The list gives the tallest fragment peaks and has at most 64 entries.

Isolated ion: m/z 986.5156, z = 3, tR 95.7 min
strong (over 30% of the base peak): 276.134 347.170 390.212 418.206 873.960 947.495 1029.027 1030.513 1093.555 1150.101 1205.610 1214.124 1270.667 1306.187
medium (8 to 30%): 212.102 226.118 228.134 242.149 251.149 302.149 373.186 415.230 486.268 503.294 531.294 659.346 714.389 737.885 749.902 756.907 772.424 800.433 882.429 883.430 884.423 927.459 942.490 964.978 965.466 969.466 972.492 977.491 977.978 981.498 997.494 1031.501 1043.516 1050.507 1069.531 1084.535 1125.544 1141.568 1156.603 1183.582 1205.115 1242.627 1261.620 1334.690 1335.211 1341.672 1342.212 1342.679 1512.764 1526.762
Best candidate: AGFAALQLEYFFTAGPDEVRAWTIRK
Match confidence: 90%
Could also be: none found
Modified residues: none
Chemical formula: C139H205N35O37
Bond coverage: 12 of 25
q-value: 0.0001
Precursor neutral mass: 2956.525 Da
What each peak is: 714.39 = y12++, 749.90 = y13++, 800.43 = y14++, 873.96 = y15++, 947.50 = y16++, 1029.03 = y17++, 1093.56 = y18++, 1150.10 = y19++, 1214.12 = y20++, 1270.67 = y21++, 1306.19 = y22++, 276.13 = b3+, 347.17 = b4+, 418.21 = b5+, 531.29 = b6+, 659.35 = b7+, 772.42 = b8+, 1084.54 = y18-H2O++, 1141.57 = y19-NH3++, 1205.12 = y20-H2O++, 1205.61 = y20-NH3++, 1341.67 = b12-NH3+, 1512.76 = b14-H2O+, 390.21 = a5+, 503.29 = a6+, 226.12 = internal AGP, 242.15 = internal LQ, 1342.68 = b12-NH3+ M+1

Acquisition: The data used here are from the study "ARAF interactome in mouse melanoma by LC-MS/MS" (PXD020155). Material from Mus musculus was analysed. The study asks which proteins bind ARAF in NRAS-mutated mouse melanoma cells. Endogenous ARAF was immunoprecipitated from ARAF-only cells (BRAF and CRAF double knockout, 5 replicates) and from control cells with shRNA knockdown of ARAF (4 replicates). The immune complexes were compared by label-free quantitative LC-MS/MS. Recorded for this sample: strain: NRAS-mutated mouse melanoma cells; material: cultured melanoma cells; medium: HAM F-12 with 10% fetal bovine serum; extract: anti-ARAF immunoprecipitation, on-bead tryptic digest. Enzymatic digestion was performed using trypsin. Recorded with HCD fragmentation (instrument: Q Exactive HF-X).